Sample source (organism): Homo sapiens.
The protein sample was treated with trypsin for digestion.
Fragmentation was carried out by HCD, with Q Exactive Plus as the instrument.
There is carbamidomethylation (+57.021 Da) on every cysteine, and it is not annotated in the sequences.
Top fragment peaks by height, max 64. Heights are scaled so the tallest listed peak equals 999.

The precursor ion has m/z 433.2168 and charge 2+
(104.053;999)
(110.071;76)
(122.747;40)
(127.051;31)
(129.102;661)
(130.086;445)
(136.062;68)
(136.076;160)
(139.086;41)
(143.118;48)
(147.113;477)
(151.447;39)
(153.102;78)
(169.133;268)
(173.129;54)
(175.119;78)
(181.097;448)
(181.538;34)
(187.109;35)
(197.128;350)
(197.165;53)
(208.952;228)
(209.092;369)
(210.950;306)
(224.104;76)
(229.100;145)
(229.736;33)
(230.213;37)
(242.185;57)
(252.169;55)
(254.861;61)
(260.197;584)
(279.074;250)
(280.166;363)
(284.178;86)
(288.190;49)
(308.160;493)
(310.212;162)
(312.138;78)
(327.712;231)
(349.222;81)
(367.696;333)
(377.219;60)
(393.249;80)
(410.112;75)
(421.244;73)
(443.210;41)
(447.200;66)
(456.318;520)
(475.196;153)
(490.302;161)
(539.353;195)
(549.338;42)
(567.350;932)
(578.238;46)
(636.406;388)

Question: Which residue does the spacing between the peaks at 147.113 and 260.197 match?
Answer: Taking the difference yields 113.084, in agreement with leucine or isoleucine (L/I), residue mass 113.084.

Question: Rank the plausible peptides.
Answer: MPT[Phospho]PVIK
Probability: 0.99
Alternative assignments: none close

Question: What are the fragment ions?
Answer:
| m/z | ion |
|---|---|
| 104.053 | immonium M |
| 129.102 | y1-18 |
| 130.086 | y1-17 |
| 147.113 | y1 |
| 229.100 | b2 |
| 242.185 | y2-18 |
| 260.197 | y2 |
| 310.212 | internal-PVI |
| 312.138 | b3-98 |
| 367.696 | y6^2 |
| 410.112 | b3 |
| 456.318 | y4 |
| 475.196 | internal-PT[Phospho]PV |
| 539.353 | y5-98 |
| 636.406 | y6-98 |

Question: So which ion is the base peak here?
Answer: Identity of m/z 104.053: immonium M - the immonium ion of methionine.

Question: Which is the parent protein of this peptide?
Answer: Fumarate hydratase, mitochondrial (FH, P07954), residues 88 to 94.